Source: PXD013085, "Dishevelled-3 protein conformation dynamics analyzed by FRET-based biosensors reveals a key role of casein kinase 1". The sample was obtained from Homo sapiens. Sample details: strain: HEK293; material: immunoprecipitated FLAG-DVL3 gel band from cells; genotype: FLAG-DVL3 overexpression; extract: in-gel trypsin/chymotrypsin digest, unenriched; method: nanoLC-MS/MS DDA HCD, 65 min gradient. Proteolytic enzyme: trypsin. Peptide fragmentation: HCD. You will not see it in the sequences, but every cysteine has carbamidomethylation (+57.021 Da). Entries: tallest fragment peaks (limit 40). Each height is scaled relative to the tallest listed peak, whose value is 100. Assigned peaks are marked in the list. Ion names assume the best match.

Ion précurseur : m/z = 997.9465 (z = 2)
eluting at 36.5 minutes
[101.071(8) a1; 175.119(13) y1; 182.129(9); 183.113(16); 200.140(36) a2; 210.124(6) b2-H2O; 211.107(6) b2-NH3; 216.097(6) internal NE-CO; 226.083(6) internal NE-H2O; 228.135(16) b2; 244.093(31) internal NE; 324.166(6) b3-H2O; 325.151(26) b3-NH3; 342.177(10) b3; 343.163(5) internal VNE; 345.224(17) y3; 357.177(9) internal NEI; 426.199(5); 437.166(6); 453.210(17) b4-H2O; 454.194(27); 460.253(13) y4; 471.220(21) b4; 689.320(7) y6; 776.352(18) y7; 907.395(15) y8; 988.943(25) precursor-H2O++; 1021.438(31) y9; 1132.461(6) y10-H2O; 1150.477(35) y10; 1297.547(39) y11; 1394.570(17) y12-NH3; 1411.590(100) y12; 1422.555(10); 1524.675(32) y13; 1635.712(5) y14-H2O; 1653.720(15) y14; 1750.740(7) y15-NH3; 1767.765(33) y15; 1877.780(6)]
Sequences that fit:
1) QVNEINFENMSNDDAVR [high]
PTMs: none; Elemental formula: C81H127N25O32S; Precursor mass error: -0.8 ppm; Share of listed intensity explained: 89%; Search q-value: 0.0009; Protein: Segment polarity protein dishevelled homolog DVL-3 (DVL3, Q92997); Species: Homo sapiens; Measured neutral mass: 1993.878 Da; Peptide ends: one end was not made by the enzyme